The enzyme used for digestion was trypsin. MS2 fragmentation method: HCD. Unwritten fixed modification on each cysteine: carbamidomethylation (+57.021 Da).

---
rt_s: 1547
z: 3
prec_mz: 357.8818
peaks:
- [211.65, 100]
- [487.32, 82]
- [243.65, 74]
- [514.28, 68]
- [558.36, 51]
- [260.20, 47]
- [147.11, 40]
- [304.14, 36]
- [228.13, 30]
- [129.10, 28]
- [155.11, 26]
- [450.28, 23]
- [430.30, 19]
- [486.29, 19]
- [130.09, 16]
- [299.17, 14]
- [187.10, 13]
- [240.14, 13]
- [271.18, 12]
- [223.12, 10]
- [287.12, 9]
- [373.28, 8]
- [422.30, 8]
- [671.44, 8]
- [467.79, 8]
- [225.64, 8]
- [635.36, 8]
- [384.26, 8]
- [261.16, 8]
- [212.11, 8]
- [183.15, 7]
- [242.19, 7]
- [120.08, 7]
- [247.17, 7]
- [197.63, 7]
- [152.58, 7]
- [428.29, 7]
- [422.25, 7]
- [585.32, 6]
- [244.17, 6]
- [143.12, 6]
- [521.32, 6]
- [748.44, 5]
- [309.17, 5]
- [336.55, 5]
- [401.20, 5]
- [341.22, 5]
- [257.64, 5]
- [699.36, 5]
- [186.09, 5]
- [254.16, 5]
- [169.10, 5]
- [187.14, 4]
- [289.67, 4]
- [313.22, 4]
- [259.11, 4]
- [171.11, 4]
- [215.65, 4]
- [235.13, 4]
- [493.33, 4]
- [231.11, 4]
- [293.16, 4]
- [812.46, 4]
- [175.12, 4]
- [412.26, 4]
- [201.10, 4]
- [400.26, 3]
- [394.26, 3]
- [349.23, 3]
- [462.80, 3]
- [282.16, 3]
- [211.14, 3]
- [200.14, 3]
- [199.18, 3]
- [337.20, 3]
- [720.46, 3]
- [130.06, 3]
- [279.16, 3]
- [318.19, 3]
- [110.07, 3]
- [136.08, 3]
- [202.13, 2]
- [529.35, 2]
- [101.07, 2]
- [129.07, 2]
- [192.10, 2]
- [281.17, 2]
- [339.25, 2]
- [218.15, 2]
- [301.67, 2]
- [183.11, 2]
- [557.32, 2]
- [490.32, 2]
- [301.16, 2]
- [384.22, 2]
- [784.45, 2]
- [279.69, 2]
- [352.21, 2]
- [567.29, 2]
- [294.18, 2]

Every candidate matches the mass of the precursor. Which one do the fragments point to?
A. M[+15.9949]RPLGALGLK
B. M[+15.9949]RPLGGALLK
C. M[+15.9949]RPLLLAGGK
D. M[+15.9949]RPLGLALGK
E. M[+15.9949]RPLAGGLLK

Answer: E (M[+15.9949]RPLAGGLLK).

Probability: 0.99
Peaks accounted for:
y5+ 487.32
b4+ 514.28
y6+ 558.36
y2+ 260.20
y1+ 147.11
b2+ 304.14
GGL internal 228.13
y1-H2O+ 129.10
b4-CH4SO+ 450.28
y4+ 430.30
a4+ 486.29
y1-NH3+ 130.09
LAGG internal 299.17
b2-CH4SO+ 240.14
b2-NH3+ 287.12
y3+ 373.28
y7+ 671.44
b7-CH4SO+ 635.36
PL-CO internal 183.15
y2-H2O+ 242.19
b2++ 152.58
b5+ 585.32
y5++ 244.17
GL-CO internal 143.12
b5-CH4SO+ 521.32
p-CH4SO+++ 336.55
b3+ 401.20
GGLL internal 341.22
b4++ 257.64
b7+ 699.36
AGG internal 186.09
RP internal 254.16
y3++ 187.14
GL internal 171.11
y4++ 215.65
b5++ 293.16
b3++ 201.10
y9++ 462.80
PL internal 211.14
b3-CH4SO+ 337.20
AG-CO internal 101.07
AG internal 129.07
b3-H2O++ 192.10
a5+ 557.32
y6++ 279.69
p-NH3+++ 352.21